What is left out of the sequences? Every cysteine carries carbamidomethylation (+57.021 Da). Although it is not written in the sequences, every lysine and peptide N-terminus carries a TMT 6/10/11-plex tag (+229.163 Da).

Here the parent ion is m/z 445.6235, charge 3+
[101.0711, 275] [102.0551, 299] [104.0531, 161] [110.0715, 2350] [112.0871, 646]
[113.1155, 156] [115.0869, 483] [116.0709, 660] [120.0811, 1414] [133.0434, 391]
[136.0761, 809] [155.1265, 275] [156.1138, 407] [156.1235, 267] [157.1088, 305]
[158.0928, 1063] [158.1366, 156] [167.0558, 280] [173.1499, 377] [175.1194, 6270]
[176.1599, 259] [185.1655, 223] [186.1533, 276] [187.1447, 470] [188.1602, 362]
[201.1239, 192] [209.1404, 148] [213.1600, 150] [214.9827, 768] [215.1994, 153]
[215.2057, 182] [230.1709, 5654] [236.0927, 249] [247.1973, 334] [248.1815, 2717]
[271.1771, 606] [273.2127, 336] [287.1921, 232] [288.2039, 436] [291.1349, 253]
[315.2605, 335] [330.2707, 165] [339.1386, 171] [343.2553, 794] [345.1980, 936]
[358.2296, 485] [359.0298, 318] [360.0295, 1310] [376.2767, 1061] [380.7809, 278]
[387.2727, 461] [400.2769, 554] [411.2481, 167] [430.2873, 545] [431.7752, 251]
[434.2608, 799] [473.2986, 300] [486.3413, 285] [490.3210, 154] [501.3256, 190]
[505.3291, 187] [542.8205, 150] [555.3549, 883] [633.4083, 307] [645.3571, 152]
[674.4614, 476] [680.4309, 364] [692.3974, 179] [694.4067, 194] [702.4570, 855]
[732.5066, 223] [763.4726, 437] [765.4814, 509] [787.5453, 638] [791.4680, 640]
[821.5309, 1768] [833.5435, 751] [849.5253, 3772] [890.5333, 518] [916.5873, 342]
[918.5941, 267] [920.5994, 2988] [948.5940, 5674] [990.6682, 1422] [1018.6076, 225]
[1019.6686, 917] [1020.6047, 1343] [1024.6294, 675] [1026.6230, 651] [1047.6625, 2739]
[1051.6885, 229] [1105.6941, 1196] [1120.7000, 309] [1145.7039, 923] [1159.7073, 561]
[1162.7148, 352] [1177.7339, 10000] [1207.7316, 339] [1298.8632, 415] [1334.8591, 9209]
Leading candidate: DKFVVLR [near certain, 99%]
Chemical formula: C57[13C]8H109N13[15N]2O14; Theoretical neutral mass: 1333.8488 Da; Precursor mass error: -0.1 ppm; Explained intensity: 51%; Source protein: DNA topoisomerase 3-alpha (TOP3A, Q13472); Residues: 601-607; Species: Homo sapiens
Fragment matches:
- 112.0871: immonium R-NH3
- 120.0811: immonium F
- 157.1088: y(1)-H2O+
- 158.0928: y(1)-NH3+
- 175.1194: y(1)+
- 230.1709: tag ion
- 271.1771: y(2)-NH3+
- 288.2039: y(2)+
- 345.1980: b(1)+
- 387.2727: y(3)+
- 486.3413: y(4)+
- 633.4083: y(5)+
- 674.4614: a(2)+
- 702.4570: b(2)+
- 821.5309: a(3)+
- 849.5253: b(3)+
- 920.5994: a(4)+
- 948.5940: b(4)+
- 990.6682: y(6)+
- 1019.6686: a(5)+
- 1047.6625: b(5)+
- 1334.8591: precursor+

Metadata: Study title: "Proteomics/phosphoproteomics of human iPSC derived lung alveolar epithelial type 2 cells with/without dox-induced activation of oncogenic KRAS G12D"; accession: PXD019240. Organism(s): Homo sapiens. The digesting enzyme was trypsin. Analysis was carried out on Q Exactive HF-X. Multiply charged fragments may be listed at their singly charged m/z, since the data were charge-deconvoluted.